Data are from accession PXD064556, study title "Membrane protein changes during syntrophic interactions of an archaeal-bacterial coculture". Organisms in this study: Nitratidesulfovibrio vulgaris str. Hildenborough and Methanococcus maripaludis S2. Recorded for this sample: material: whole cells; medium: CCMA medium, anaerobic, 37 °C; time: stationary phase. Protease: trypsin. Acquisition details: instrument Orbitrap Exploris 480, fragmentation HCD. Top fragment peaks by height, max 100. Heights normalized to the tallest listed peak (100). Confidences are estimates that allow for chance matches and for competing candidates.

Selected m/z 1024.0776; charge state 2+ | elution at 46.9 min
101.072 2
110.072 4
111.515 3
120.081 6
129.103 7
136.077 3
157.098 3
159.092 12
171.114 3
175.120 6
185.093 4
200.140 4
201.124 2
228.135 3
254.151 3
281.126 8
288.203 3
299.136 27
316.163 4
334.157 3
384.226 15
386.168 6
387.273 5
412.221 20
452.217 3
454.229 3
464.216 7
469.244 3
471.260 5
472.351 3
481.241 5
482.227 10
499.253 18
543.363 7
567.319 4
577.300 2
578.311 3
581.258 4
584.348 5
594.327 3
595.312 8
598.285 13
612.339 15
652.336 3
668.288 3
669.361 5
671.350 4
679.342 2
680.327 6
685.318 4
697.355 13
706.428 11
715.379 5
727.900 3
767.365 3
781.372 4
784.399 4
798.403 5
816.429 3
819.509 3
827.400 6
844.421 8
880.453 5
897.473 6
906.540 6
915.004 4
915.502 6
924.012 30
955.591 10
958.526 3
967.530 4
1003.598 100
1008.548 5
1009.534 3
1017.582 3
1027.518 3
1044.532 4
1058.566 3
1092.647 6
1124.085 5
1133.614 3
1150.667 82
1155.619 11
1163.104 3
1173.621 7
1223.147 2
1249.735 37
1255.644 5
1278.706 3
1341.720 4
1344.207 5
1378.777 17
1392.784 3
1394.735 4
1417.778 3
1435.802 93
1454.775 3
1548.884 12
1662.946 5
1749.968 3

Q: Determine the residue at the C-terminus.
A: Arginine, i.e. R.

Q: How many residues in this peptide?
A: 19 amino acid residues.

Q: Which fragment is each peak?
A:
175.120: y1+
288.203: y2+
387.273: y3+
543.363: y5+
706.428: y6+
819.509: y7+
906.540: y8+
1003.598: y9+
1150.667: y10+
1249.735: y11+
1378.777: y12+
1435.802: y13+
1548.884: y14+
1749.968: y16+
924.012: y17++
967.530: y18++
201.124: b2+
499.253: b5+
612.339: b6+
669.361: b7+
798.403: b8+
897.473: b9+
1044.532: b10+
1341.720: b13+
567.319: y10-NH3++
1417.778: y13-H2O+
915.004: y17-H2O++
915.502: y17-NH3++
958.526: y18-H2O++
481.241: b5-H2O+
482.227: b5-NH3+
594.327: b6-H2O+
595.312: b6-NH3+
652.336: b7-NH3+
781.372: b8-NH3+
880.453: b9-NH3+
1027.518: b10-NH3+
471.260: a5+
129.103: internal GV-CO
157.098: internal GV
171.114: internal IG
185.093: internal SP
200.140: internal NI-CO
228.135: internal NI
281.126: internal PSN-H2O
299.136: internal PSN
386.168: internal SPSN
412.221: internal PSNI
469.244: internal PSNIG
598.285: internal PSNIGE
120.081: imm F
136.077: imm Y

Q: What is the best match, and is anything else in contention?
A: ISPSNIGEVFPSIYGVVLR (99%)

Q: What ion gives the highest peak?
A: The peak at m/z 1003.598 is assigned to y9+, which represents the last 9 residues (PSIYGVVLR), charge 1+.

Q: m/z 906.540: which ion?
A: m/z 906.540 = y8+; the last 8 residues (SIYGVVLR), charge 1+.